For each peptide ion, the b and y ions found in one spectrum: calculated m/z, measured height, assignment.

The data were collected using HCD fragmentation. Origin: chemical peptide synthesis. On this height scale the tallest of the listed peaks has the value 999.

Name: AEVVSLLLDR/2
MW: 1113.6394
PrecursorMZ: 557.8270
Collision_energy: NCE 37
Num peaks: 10
175.119 428 y1
201.087 991 b2
290.146 66 y2
300.155 280 b3
403.230 126 y3
516.314 234 y4
629.398 173 y5
716.430 999 y6
815.499 666 y7
914.567 334 y8

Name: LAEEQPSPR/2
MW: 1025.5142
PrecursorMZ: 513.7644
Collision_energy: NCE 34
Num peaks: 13
175.119 118 y1
185.128 423 b2
228.632 27 y4^2+
272.172 102 y2
314.171 122 b3
359.204 50 y3
443.214 66 b4
456.257 999 y4
571.272 35 b5
584.315 329 y5
713.358 318 y6
842.400 616 y7
913.437 310 y8

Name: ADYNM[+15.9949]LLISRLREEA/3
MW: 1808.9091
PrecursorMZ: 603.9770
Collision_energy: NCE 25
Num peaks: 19
187.071 337 b2
350.135 68 b3
387.217 11 y6^2+
430.733 102 y7^2+
464.178 26 b4
487.275 322 y8^2+
504.241 6 y4
543.817 261 y9^2+
600.359 394 y10^2+
611.213 36 b5
617.325 7 y5
673.877 443 y11^2+
724.297 14 b6
730.898 999 y12^2+
731.895 128 b12^2+
812.430 982 y13^2+
837.381 14 b7
860.938 39 b14^2+
869.943 347 y14^2+

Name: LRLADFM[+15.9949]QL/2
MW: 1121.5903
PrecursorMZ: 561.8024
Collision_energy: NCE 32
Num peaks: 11
132.102 208 y1
260.160 107 y2
270.192 66 b2
358.708 99 b6^2+
407.196 30 y3
432.226 141 b7^2+
454.314 112 b4
569.341 663 b5
716.409 999 b6
863.444 578 b7
991.503 128 b8

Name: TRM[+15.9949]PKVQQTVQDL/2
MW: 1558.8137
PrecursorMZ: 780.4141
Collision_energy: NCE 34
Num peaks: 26
132.102 677 y1
247.129 259 y2
258.156 707 b2
365.207 106 b6^2+
375.187 878 y3
405.191 929 b3
429.237 206 b7^2+
474.256 156 y4
493.266 308 b8^2+
502.244 50 b4
529.796 385 y9^2+
543.790 613 b9^2+
575.304 187 y5
593.324 669 b10^2+
630.339 492 b5
657.353 404 b11^2+
703.362 95 y6
714.867 999 b12^2+
729.408 819 b6
831.421 96 y7
857.466 620 b7
985.525 345 b8
1058.584 122 y9
1086.572 196 b9
1155.637 88 y10
1185.641 409 b10

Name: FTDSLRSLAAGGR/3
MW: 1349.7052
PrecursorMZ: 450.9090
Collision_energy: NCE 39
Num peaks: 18
175.119 322 y1
216.122 6 y5^2+
232.140 28 y2
249.123 73 b2
289.162 122 y3
360.199 205 y4
394.230 71 y8^2+
431.236 278 y5
450.772 108 y9^2+
494.288 999 y10^2+
544.320 134 y6
551.802 710 y11^2+
560.293 6 b11^2+
602.326 695 y12^2+
631.352 416 y7
720.367 15 b6
787.453 14 y8
807.400 7 b7

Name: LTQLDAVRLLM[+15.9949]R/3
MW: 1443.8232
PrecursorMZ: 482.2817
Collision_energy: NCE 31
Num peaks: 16
175.119 53 y1
215.139 157 b2
322.154 8 y2
343.198 24 b3
352.715 16 y5^2+
402.250 27 y6^2+
435.238 10 y3
437.768 200 y7^2+
456.282 3 b4
495.282 242 y8^2+
548.323 14 y4
551.824 475 y9^2+
615.853 999 y10^2+
635.863 41 b11^2+
666.377 773 y11^2+
741.414 4 b7

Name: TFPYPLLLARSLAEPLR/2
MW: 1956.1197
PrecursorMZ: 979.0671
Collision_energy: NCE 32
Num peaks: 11
175.119 382 y1
249.123 164 b2
346.176 123 b3
385.256 999 y3
509.239 33 b4
724.951 150 y13^2+
785.452 132 y7
855.009 574 y15^2+
928.543 109 y16^2+
1016.582 50 b9
1572.878 384 b14